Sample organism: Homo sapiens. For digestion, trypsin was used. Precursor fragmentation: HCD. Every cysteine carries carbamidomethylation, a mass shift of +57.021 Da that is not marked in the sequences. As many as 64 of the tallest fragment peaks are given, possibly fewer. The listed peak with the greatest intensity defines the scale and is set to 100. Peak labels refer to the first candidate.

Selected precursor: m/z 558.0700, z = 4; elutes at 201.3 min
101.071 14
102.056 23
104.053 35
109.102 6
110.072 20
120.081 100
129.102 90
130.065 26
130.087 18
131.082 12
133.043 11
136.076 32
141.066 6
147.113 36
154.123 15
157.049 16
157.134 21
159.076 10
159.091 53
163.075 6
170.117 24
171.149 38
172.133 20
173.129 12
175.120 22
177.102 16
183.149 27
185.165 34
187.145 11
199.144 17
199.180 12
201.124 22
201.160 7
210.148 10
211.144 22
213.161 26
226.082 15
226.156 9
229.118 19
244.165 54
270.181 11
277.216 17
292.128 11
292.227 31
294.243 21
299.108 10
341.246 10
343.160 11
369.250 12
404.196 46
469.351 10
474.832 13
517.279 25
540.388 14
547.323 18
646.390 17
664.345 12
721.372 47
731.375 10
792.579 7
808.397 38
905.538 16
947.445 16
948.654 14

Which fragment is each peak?
120.081 is F immonium; 129.102 is y1-H2O; 244.165 is y2; 721.372 is y6; 404.196 is y3; 808.397 is y7; 147.113 is y1; 104.053 is M immonium; 517.279 is y4; 102.056 is E immonium; 211.144 is b2-NH3; 130.087 is y1-NH3; 948.654 is b9; 474.832 is b9++; 664.345 is y5; 369.250 is int IGVV; 292.128 is int SGF; 270.181 is int IGV; 343.160 is int VEN; 133.043 is C(cam) immonium; 469.351 is b4; 226.156 is y2-H2O; 792.579 is b7

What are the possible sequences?
KVKLPIIGVVENMSGFICPK (99%)